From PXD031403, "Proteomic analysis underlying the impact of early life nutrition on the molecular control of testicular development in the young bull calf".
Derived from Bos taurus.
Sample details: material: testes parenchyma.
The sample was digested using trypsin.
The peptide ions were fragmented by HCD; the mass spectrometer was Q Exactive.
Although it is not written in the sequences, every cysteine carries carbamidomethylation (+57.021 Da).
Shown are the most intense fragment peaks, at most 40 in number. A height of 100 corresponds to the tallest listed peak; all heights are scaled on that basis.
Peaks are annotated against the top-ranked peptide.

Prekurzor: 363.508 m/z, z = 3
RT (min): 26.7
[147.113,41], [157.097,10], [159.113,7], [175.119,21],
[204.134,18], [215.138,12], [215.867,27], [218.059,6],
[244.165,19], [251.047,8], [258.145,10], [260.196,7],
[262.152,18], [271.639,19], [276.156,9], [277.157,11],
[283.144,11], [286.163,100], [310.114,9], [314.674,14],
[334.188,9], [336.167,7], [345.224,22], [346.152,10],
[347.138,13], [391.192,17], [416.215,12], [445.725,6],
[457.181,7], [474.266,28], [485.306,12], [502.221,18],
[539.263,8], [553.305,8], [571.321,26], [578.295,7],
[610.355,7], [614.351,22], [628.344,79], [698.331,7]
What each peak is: y1 at 175.119 | y2 at 262.152 | y3 at 391.192 | b3 at 310.114 | b4 at 457.181 | b6 at 698.331 | y4-NH3 at 502.221
Putative peptide: DGHFLQESR
Estimated probability: 0.90
Chemical formula: C46H69N15O16
Calculated mass: 1087.5047 Da
Share of listed intensity explained: 14%
Bonds covered: 5 of 8
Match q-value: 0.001
Residues the ladder does not order: D1-H3, L5-Q6